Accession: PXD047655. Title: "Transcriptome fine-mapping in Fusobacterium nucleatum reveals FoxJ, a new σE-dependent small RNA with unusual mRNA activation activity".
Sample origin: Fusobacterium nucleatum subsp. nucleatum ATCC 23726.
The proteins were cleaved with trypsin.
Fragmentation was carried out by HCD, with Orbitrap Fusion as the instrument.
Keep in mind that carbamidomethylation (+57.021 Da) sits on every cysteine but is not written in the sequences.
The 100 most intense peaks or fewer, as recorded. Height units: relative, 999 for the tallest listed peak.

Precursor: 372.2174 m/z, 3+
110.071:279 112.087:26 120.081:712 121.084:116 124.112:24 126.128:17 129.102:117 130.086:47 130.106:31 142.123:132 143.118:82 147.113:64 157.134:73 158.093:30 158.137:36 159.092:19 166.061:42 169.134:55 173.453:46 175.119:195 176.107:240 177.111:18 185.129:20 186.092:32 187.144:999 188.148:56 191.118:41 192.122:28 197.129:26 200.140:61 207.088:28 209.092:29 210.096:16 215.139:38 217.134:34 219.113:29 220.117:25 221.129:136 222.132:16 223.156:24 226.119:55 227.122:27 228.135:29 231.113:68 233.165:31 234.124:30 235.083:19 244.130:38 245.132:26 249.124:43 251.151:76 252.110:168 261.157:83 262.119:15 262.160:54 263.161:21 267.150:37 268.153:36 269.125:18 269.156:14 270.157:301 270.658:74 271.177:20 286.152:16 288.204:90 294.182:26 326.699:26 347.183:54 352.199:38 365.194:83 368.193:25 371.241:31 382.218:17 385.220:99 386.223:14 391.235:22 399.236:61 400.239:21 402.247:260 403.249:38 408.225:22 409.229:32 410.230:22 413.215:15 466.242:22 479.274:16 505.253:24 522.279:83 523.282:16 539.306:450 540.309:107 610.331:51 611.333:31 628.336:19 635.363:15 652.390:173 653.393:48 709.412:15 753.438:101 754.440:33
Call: TIFTIHNLR
How sure: 99%
Modified residues: none; Calculated monoisotopic mass: 1113.6295 Da; Matched intensity: 69%; Backbone bonds with an ion: 7 of 8; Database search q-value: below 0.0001; Organism: Fusobacterium nucleatum
Peaks accounted for: y_1 at 175.119, y_2 at 288.204, y_3 at 402.247, y_4 at 539.306, y_4²⁺ at 270.157, y_5 at 652.390, y_5²⁺ at 326.699, y_6 at 753.438, b_2 at 215.139, y_1-NH3 at 158.093, y_2-NH3 at 271.177, y_3-NH3 at 385.220, y_4-NH3 at 522.279, y_5-NH3 at 635.363, b_2-H2O at 197.129, a_2 at 187.144, internal NL-CO at 200.140, internal FT-CO at 221.129, internal IH-CO at 223.156, internal NL at 228.135, internal FT-H2O at 231.113, internal FT at 249.124, internal IH at 251.151, internal HN at 252.110, internal TIH at 352.199, internal IHN at 365.194, internal TIHN at 466.242, imm(H) at 110.071, imm(R-NH3) at 112.087, imm(F) at 120.081, imm(F) iso1 at 121.084, a_2 iso1 at 188.148, internal FT-CO iso1 at 222.132, y_4²⁺ iso1 at 270.658, y_3-NH3 iso1 at 386.223, y_3 iso1 at 403.249, y_4-NH3 iso1 at 523.282, y_4 iso1 at 540.309, y_5 iso1 at 653.393, y_6 iso1 at 754.440